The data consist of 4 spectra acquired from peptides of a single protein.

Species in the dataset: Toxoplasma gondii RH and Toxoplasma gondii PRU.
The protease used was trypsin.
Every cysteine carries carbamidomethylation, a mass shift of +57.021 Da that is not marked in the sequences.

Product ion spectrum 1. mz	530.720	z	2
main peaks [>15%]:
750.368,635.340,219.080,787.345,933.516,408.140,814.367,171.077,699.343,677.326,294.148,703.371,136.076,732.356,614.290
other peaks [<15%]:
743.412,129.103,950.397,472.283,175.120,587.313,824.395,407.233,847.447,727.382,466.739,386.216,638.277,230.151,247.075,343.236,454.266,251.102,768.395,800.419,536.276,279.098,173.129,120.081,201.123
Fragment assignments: y2+ +M[+15.9949]K at 294.15; y3+ +I at 407.23; y4+ +E at 536.28; y5+ +Y at 699.34; y6+ +D at 814.37; b2+ +DM at 247.08; y1-H2O+ at 129.10; y2-CH4SO+ at 230.15; y3-CH4SO+ at 343.24; y5-CH4SO+ at 635.34; y6-CH4SO+ at 750.37; a2+ at 219.08; int. DYE at 408.14; imm(Y) at 136.08
Putative peptide: DMDYEIM[+15.9949]K 99%

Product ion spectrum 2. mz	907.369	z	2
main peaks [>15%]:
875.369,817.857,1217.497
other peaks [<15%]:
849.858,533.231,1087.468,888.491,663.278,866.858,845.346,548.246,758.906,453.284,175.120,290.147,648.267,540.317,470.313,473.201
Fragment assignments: y1+ +R at 175.12; y2+ +D at 290.15; y4+ +NE at 533.23; y5+ +D at 648.27; y13++ at 849.86; b4+ at 548.25; b5+ +D at 663.28; y7-CH4SO+ at 845.35; y9-CH4SO+ at 1087.47; y13-CH4SO++ at 817.86; p-CH4SO++ at 875.37
Putative peptide: DFREDELNM[+15.9949]DNEDR 99%

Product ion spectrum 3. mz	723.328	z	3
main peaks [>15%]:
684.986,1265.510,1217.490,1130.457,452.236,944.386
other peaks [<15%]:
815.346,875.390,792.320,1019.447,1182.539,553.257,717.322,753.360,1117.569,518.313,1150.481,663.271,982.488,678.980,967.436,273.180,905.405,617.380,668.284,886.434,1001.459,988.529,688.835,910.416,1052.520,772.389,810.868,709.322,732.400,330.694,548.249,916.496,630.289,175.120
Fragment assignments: y1+ +R at 175.12; y4++ +RLT at 273.18; y5++ +D at 330.69; y7++ +NE at 452.24; y11++ at 688.84; y12++ +E at 753.36; y13++ +D at 810.87; y14++ +E at 875.39; y16+++ +FR at 684.99; b4+ at 548.25; b5+ +D at 663.27; b6+ +E at 792.32; b7+ +L at 905.41; b8+ +N at 1019.45; b9+ +M at 1150.48; b10+ +D at 1265.51; y6-NH3+ at 772.39; y7-NH3+ at 886.43; y8-NH3+ at 1001.46; p-H2O+++ at 717.32
Putative peptide: DFREDELNMDNEDRLTR 99%

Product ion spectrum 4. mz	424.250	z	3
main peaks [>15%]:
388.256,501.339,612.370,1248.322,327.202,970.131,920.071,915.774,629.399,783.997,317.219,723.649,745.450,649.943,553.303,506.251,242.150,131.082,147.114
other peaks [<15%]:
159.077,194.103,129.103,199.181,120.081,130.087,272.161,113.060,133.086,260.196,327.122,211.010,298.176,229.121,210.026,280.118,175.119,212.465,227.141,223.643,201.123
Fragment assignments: y1+ +K at 147.11; y2+ +L at 260.20; y3+ +G at 317.22; y4+ +A at 388.26; y5+ +I at 501.34; y6+ +Q at 629.40; b2+ +SA at 159.08; b3+ +L at 272.16; y1-H2O+ at 129.10; y1-NH3+ at 130.09; y6-NH3+ at 612.37; b6-H2O+ at 553.30; a2+ at 131.08; int. LD-CO at 201.12; int. LD at 229.12; int. QI at 242.15
Putative peptide: SALLDAAQIAGLK 99%

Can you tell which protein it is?
DnaK family protein (BN1205_070540, B9QLT2, Toxoplasma gondii).

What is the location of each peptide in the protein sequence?
SALLDAAQIAGLK (157-169), DMDYEIMK (237-244), DFREDELNMDNEDR (582-595), DFREDELNMDNEDRLTR (582-598).

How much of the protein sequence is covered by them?
5% (38 of 818 residues).